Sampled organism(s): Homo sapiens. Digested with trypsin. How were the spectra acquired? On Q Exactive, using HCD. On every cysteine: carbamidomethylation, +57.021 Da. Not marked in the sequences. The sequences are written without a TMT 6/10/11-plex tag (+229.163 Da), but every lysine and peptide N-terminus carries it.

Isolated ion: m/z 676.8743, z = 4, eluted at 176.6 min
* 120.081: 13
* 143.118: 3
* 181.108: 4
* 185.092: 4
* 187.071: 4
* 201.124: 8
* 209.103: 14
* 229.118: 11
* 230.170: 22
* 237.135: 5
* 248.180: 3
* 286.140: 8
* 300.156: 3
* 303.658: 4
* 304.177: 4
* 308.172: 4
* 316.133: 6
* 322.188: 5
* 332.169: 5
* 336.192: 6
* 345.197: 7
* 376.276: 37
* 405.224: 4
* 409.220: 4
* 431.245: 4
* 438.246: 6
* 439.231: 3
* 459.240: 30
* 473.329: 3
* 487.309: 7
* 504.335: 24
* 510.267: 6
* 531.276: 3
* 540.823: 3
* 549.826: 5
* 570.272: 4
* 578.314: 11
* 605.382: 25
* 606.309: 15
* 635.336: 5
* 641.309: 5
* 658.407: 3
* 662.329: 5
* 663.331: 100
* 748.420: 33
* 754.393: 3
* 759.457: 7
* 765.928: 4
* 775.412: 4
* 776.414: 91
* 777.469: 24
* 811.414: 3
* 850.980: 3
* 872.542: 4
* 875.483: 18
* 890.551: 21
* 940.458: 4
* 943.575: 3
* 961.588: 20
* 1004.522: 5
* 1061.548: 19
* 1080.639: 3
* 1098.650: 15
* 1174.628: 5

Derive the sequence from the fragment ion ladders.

With m/z 676.8743 and charge 4+, the precursor has a neutral mass of 2703.468 Da.

Starting from water plus a proton (19.018), the y series reads from the C-terminus:
y1 376.276: +357.258 = K(+229.16)
y2 504.335: +128.059 = Q
y3 605.382: +101.047 = T
y5 777.469: +172.087 = a gap (could be A + T, in either order)
y6 890.551: +113.082 = L/I
y7 961.588: +71.037 = A
y8 1098.650: +137.062 = H
Interval from the last y ion to the full peptide (MH+): 1605.83 = a stretch that the mass alone does not identify

The b ladder begins at 1.007 (a proton) and is read from the N-terminus:
b1 345.197: +344.190 = D with the terminal +229.16
b2 459.240: +114.043 = N
b3 606.309: +147.069 = F
b4 663.331: +57.022 = G
b5 776.414: +113.083 = L/I
b6 875.483: +99.069 = V
b7 1004.522: +129.039 = E
b8 1061.548: +57.026 = G
b9 1174.628: +113.080 = L/I

Given the precursor mass, the b ion at 1174.628 and the y ion at 1098.650 break bonds that are 432.20 apart: a stretch that the mass alone does not identify

Sequence with mass gaps: DNFGLVEGL[gap 432.20]HAL[gap 172.087]TQK. Each L may be isoleucine.

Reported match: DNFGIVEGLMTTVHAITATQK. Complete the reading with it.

Gap 432.20 -> MTTV (432.204)
Gap 172.087 -> TA (172.085)
Its calculated mass is 2703.467 Da, and the precursor gives 2703.468.

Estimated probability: 99%
What each peak is:
- 376.276: y1
- 504.335: y2
- 605.382: y3
- 777.469: y5
- 890.551: y6
- 961.588: y7
- 1098.650: y8
- 549.826: y8²⁺
- 765.928: y12²⁺
- 850.980: y14²⁺
- 345.197: b1
- 459.240: b2
- 606.309: b3
- 663.331: b4
- 776.414: b5
- 875.483: b6
- 1004.522: b7
- 1061.548: b8
- 1174.628: b9
- 487.309: y2-NH3
- 658.407: y4-H2O
- 759.457: y5-H2O
- 872.542: y6-H2O
- 943.575: y7-H2O
- 1080.639: y8-H2O
- 540.823: y8-H2O²⁺
- 431.245: a2
- 578.314: a3
- 635.336: a4
- 748.420: a5
- 181.108: int(HA-CO)
- 187.071: int(EG)
- 201.124: int(TV)
- 209.103: int(HA)
- 229.118: int(VE)
- 237.135: int(VH)
- 286.140: int(VEG)
- 300.156: int(EGL)
- 308.172: int(VHA)
- 322.188: int(HAI)
- 409.220: int(TVHA)
- 439.231: int(TTVH)
- 120.081: imm F
- 230.170: tag ion